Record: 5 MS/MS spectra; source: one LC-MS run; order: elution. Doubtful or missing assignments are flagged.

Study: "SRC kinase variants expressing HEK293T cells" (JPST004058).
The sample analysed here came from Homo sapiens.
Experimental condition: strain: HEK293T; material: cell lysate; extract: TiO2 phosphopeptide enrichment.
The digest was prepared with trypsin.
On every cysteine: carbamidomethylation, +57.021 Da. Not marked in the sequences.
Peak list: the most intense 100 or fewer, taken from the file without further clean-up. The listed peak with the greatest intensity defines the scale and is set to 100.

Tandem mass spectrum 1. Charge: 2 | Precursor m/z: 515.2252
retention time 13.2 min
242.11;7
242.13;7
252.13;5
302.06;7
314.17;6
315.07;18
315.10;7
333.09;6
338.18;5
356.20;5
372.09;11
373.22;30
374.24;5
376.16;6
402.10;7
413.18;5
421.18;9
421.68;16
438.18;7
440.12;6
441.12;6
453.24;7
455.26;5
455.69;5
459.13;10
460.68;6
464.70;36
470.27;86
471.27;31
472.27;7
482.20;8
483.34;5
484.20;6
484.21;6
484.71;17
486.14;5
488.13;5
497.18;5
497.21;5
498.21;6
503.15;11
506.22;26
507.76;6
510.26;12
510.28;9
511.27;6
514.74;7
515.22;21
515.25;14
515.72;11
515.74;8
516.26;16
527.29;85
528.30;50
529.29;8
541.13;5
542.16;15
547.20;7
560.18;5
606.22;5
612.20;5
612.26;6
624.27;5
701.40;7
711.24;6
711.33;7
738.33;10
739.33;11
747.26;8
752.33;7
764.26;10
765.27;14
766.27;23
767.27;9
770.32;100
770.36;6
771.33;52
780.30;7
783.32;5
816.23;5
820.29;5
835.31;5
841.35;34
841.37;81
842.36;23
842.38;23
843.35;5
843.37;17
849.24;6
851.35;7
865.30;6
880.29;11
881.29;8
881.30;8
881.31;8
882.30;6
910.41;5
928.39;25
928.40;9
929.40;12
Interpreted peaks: y3 +PTR = 373.22; y4 +P = 470.27; y5 +G = 527.29; y6 +Y(+79.97) = 770.32; y7 +A = 841.37; y7^2 = 421.18; y8 +S = 928.39; y8^2 = 464.70; b4 = 503.15; b5 +G = 560.18; y3-NH3 = 356.20; y4-NH3 = 453.24; y5-NH3 = 510.26; y8-H2O^2 = 455.69; b3-H2O = 242.11; b5-H2O = 542.16; prec-H2O^2 = 506.22; prec^2 = 515.22; int. AY(+79.97) = 315.07; int. AY(+79.97)G = 372.09; int. SAY(+79.97) = 402.10; int. SAY(+79.97)G = 459.13; y4 isotope = 471.27; y4 2nd isotope = 472.27; y5-NH3 isotope = 511.27; prec^2 isotope = 515.72; y5 isotope = 528.30; y6 isotope = 771.33; y7 isotope = 842.38; y8 isotope = 929.40
Ranking:
  TSAY(+79.97)GPPTR, almost certain
Modifications: phosphorylation on Y4
Molecular formula: C41H65N12O17P
Error: +2.9 ppm
Matched intensity: 58%
Source protein: WW domain-binding protein 11 (WBP11, Q9Y2W2)
Protein positions: 170-178

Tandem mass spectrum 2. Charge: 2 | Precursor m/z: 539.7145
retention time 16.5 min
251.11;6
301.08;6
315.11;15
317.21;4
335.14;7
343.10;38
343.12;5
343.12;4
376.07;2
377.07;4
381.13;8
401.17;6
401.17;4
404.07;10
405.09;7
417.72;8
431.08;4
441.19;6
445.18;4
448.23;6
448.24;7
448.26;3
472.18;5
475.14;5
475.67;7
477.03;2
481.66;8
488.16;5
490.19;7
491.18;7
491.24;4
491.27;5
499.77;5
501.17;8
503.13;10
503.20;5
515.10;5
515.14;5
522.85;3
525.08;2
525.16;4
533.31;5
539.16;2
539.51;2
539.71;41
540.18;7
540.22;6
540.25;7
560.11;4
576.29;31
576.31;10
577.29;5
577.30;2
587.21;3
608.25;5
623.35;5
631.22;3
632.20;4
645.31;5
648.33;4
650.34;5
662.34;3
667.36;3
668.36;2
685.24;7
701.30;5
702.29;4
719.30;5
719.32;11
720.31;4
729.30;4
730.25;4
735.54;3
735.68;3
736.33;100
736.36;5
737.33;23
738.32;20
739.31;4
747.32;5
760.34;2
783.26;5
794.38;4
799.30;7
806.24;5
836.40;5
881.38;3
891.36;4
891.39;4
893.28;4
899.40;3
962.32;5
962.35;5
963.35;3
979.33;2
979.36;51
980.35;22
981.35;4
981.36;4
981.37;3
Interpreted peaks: y2 +CR = 335.14; y3 +I = 448.23; y4 +Q = 576.29; y5 +C = 736.33; y6 +Y(+79.97) = 979.36; y6^2 = 490.19; b2 +VY(+79.97) = 343.10; b3 +C = 503.13; y5-NH3 = 719.30; y6-NH3 = 962.32; y6-NH3^2 = 481.66; a2 = 315.11; a3 = 475.14; prec^2 = 539.71; int. Y(+79.97)C-CO = 376.07; int. Y(+79.97)C = 404.07; y4 isotope = 577.30; y5-NH3 isotope = 720.31; y5 isotope = 737.33; y6 isotope = 980.35; y6 2nd isotope = 981.36
Ranking:
  VY(+79.97)CQICR, almost certain
Modifications: phosphorylation on Y2
Molecular formula: C41H68N13O15PS2
Error: +0.7 ppm
Matched intensity: 51%
Source protein: Bromodomain adjacent to zinc finger domain protein 2B (BAZ2B, Q9UIF8)
Protein positions: 1932-1938

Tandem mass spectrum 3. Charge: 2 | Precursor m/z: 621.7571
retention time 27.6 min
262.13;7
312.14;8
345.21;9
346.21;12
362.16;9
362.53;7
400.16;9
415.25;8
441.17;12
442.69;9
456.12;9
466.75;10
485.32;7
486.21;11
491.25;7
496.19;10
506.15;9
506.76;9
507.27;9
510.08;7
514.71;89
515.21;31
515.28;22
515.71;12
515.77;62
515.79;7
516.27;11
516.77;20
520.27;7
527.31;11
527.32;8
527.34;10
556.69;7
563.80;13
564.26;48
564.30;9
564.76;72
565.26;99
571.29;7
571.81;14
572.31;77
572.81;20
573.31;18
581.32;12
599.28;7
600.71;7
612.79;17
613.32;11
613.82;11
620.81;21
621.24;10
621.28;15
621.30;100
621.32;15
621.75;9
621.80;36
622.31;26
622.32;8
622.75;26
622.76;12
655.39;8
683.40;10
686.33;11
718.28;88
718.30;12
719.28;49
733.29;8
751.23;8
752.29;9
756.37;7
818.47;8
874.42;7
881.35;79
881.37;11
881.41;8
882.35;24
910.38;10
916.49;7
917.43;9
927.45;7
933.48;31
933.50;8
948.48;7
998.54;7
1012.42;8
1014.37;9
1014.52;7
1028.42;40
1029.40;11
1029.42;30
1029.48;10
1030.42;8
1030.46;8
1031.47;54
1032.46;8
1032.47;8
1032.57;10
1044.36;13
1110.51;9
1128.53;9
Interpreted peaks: y6 = 718.28; y7 +Y = 881.35; y7^2 = 441.17; y8 +F = 1028.42; y8^2 = 514.71; b3 +DVF = 362.16; y8^2 isotope = 515.21; y8^2 2nd isotope = 515.71; y6 isotope = 719.28; y7 isotope = 882.35; y8 isotope = 1029.42; y8 2nd isotope = 1030.42
Ranking:
  DVFYY(+79.97)SPSGK, more likely than not
  DVFYYS(+79.97)PSGK, less likely
Positional isomers that this scan does not fully resolve.
Source protein: Methyl-CpG-binding domain protein 3 (MBD3, O95983)
Protein positions: 32-41

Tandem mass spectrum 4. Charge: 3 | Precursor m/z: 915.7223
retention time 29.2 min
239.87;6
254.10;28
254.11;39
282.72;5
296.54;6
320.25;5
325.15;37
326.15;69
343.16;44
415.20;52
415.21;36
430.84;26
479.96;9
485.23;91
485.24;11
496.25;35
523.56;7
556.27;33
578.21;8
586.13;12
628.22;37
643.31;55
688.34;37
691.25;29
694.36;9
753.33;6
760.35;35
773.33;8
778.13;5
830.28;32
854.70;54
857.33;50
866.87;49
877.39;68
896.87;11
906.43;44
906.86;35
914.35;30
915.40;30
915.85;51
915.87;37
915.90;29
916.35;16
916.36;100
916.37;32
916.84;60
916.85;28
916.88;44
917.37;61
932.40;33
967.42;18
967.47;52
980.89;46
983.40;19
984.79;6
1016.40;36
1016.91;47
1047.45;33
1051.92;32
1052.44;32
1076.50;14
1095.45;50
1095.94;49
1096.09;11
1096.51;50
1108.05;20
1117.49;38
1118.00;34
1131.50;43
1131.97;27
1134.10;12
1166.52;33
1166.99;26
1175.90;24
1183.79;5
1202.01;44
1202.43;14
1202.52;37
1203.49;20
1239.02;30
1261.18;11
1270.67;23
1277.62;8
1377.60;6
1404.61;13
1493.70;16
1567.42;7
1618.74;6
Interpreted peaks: y21^2 = 980.89; y22^2 +A = 1016.40; y23^2 +A = 1051.92; y24^2 +S = 1095.45; y27^2 +AAA = 1202.01; b4 = 343.16; b6 +AA = 485.23; b7 +A = 556.27; b8 +S = 643.31; y15-H3PO4 = 1404.61; y18-H2O^2 = 857.33; y22-H3PO4^2 = 967.42; y26-H3PO4^2 = 1117.49; b3-H2O = 254.11; b4-H2O = 325.15; y22^2 isotope = 1016.91; y26-H3PO4^2 isotope = 1118.00; y27^2 isotope = 1202.52
Ranking:
  (+42.01)-AASAAAASAAAASAASGS(+79.97)PGPGEGS(+79.97)AGGEKR, about even
  (+42.01)-AASAAAASAAAASAAS(+79.97)GS(+79.97)PGPGEGSAGGEKR, less likely
  (+42.01)-AASAAAASAAAAS(+79.97)AASGS(+79.97)PGPGEGSAGGEKR, less likely
  (+42.01)-AASAAAASAAAASAAS(+79.97)GSPGPGEGS(+79.97)AGGEKR, less likely
Positional isomers that this scan does not fully resolve.
Source protein: Transcription intermediary factor 1-beta (TRIM28, Q13263)
Protein positions: 2-32

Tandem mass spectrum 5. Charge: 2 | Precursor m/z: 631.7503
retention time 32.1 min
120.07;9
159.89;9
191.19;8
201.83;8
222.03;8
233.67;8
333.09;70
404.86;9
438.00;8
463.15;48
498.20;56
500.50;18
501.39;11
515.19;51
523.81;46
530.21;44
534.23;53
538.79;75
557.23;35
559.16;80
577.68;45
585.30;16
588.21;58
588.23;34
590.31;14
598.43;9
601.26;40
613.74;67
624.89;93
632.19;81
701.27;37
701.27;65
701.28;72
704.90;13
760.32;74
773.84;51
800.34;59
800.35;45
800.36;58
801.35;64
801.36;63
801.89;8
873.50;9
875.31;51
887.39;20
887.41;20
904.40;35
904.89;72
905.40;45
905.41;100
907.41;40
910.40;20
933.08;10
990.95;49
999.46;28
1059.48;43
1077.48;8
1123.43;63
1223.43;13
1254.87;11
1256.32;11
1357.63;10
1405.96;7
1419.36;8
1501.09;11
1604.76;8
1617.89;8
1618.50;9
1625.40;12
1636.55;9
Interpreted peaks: y4 = 701.28; y5 +V = 800.35; y6 +S = 887.39; b4 = 463.15; b7 +VWR = 904.40; y8-H2O^2 = 557.23
Ranking:
  MDESVWRPY(+79.97), highly likely
Modifications: phosphorylation on Y9
Molecular formula: C53H76N13O19PS
Error: +1.7 ppm
Matched intensity: 10%
Source protein: Runt-related transcription factor 2 (RUNX2, Q13950)
Protein positions: 513-521